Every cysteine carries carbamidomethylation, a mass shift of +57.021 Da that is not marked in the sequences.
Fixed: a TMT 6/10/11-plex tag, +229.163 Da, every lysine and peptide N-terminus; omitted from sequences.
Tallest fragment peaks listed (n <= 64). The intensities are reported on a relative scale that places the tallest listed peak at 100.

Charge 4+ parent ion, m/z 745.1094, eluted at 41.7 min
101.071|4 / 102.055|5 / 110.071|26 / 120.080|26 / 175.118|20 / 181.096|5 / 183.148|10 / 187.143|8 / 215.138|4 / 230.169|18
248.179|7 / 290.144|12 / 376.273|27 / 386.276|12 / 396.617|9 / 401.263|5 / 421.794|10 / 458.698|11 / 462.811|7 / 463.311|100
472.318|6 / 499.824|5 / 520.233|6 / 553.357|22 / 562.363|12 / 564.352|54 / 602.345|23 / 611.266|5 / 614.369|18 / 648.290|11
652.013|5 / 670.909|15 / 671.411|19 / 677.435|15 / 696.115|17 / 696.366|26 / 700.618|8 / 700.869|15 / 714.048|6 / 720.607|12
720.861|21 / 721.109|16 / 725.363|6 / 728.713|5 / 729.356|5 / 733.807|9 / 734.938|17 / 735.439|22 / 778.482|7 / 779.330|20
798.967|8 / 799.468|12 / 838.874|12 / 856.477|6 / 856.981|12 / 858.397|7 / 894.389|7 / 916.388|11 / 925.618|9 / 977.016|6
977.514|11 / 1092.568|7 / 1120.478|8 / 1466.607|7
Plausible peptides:
1. KLAAT[+79.9663]PT[+79.9663]PIGGMTGFHMQTEDR (very high, 99%)
Elemental formula: C117[13C]8H205N31[15N]2O42P2S2; Mass error: +1.3 ppm; Cleavages seen: 12 of 21; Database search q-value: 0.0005
Labelled peaks: 463.311 -> b5-H3PO4^2+; 120.080 -> F immonium; 110.071 -> H immonium; 602.345 -> b7-H3PO4^2+; 720.861 -> p-H3PO4^4+ isotope; 175.118 -> y1; 779.330 -> y6; 230.169 -> cleaved tag; 721.109 -> p-H3PO4^4+ 2nd isotope; 838.874 -> y15^2+; 290.144 -> y2; 720.607 -> p-H3PO4^4+; 386.276 -> b3^2+; 458.698 -> y7^2+; 648.290 -> y5; 916.388 -> y7; 421.794 -> b4^2+; 925.618 -> b5-H3PO4; 733.807 -> y13^2+; 1120.478 -> y9; 1466.607 -> y13; 520.233 -> y4; 102.055 -> E immonium; 611.266 -> y10^2+; 101.071 -> Q immonium

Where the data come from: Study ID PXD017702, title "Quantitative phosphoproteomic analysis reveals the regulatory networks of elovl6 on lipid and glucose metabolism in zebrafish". Derived from Danio rerio. The digestion used trypsin. Instrument = Q Exactive Plus; fragmentation = HCD.